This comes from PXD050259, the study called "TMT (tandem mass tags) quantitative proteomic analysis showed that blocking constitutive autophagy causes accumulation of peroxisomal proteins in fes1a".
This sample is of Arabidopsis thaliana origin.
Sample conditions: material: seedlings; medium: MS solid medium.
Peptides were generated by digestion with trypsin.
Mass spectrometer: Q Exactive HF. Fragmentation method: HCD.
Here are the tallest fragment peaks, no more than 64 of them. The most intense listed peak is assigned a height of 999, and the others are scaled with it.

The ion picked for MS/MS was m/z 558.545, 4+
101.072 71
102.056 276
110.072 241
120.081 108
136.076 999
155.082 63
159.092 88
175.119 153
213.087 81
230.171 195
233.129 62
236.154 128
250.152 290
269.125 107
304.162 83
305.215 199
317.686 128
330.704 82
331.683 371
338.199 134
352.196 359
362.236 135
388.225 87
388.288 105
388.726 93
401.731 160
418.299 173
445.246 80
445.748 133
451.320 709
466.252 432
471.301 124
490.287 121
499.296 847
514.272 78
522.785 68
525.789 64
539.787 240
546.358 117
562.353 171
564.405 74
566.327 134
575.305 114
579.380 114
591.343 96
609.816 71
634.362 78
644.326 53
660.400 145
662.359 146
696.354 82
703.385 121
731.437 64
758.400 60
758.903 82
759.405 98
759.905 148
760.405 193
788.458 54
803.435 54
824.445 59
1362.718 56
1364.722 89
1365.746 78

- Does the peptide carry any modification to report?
  Yes. Reportable: a TMTpro tag on the N-terminus and a TMTpro tag on K15.

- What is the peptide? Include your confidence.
    (tmtpro)-GFGHVEFASSEEAQK(tmtpro): very strong

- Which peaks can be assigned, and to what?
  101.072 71 Imm-Q
102.056 276 Imm-E
110.072 241 Imm-H
120.081 108 Imm-F
136.076 999 unassigned
155.082 63 unassigned
159.092 88 unassigned
175.119 153 unassigned
213.087 81 unassigned
230.171 195 unassigned
233.129 62 unassigned
236.154 128 unassigned
250.152 290 unassigned
269.125 107 unassigned
304.162 83 unassigned
305.215 199 cleaved tag
317.686 128 unassigned
330.704 82 unassigned
331.683 371 unassigned
338.199 134 unassigned
352.196 359 b4++
362.236 135 b1+
388.225 87 unassigned
388.288 105 unassigned
388.726 93 unassigned
401.731 160 b5++
418.299 173 unassigned
445.246 80 unassigned
445.748 133 y5-H2O++
451.320 709 y1+
466.252 432 b6++
471.301 124 unassigned
490.287 121 unassigned
499.296 847 unassigned
514.272 78 unassigned
522.785 68 unassigned
525.789 64 unassigned
539.787 240 b7++
546.358 117 unassigned
562.353 171 y2-NH3+
564.405 74 unassigned
566.327 134 b3+
575.305 114 b8++
579.380 114 y2+
591.343 96 unassigned
609.816 71 b9-H2O++
634.362 78 unassigned
644.326 53 unassigned
660.400 145 unassigned
662.359 146 unassigned
696.354 82 unassigned
703.385 121 b4+
731.437 64 unassigned
758.400 60 unassigned
758.903 82 unassigned
759.405 98 unassigned
759.905 148 unassigned
760.405 193 unassigned
788.458 54 unassigned
803.435 54 unassigned
824.445 59 unassigned
1362.718 56 unassigned
1364.722 89 unassigned
1365.746 78 unassigned

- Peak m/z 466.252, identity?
  The signal at m/z 466.252 is annotated b6++: the first 6 residues (GFGHVE), charge 2+.